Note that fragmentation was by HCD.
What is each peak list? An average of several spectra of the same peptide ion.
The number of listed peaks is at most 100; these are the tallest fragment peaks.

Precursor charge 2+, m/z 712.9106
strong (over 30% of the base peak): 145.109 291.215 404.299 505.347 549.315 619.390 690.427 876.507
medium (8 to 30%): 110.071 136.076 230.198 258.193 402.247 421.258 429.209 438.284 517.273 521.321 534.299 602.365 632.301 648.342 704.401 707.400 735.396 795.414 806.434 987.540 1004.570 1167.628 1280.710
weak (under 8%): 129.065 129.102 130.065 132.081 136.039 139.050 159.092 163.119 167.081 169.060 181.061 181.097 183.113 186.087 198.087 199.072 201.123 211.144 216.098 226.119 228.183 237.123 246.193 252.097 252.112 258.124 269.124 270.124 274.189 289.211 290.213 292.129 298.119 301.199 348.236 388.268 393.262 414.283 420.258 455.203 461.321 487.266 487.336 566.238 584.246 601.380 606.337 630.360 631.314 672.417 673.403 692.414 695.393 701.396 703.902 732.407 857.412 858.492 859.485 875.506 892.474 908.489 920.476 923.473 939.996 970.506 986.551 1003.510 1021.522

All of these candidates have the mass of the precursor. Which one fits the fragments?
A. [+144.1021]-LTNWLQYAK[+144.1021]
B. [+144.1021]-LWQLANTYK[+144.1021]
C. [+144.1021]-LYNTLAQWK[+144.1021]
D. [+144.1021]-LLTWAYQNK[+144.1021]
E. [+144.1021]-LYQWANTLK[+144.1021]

Answer: E
Per candidate, the matched b and y ions number 3 for A, 3 for B, 5 for C, 4 for D and 15 for E.

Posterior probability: 99%
Fragment matches:
Y immonium	136.076
tag ion	145.109
W immonium	159.092
int AN	186.087
int NT-H2O	198.087
int NT	216.098
a1+	230.198
int WA	258.124
b1+	258.193
y1-NH3+	274.189
y1+	291.215
int YQ	292.129
a2+	393.262
y2+	404.299
b2+	421.258
y3-H2O+	487.336
y3+	505.347
a3+	521.321
b3+	549.315
y4-H2O+	601.380
y4-NH3+	602.365
y4+	619.390
y5-H2O+	672.417
y5-NH3+	673.403
y5+	690.427
precursor-H2O++	703.902
precursor-NH3++	704.401
a4+	707.400
b4+	735.396
b5+	806.434
y6-H2O+	858.492
y6-NH3+	859.485
y6+	876.507
a6+	892.474
b6+	920.476
y7-H2O+	986.551
y7-NH3+	987.540
b7-H2O+	1003.510
y7+	1004.570
b7+	1021.522
y8+	1167.628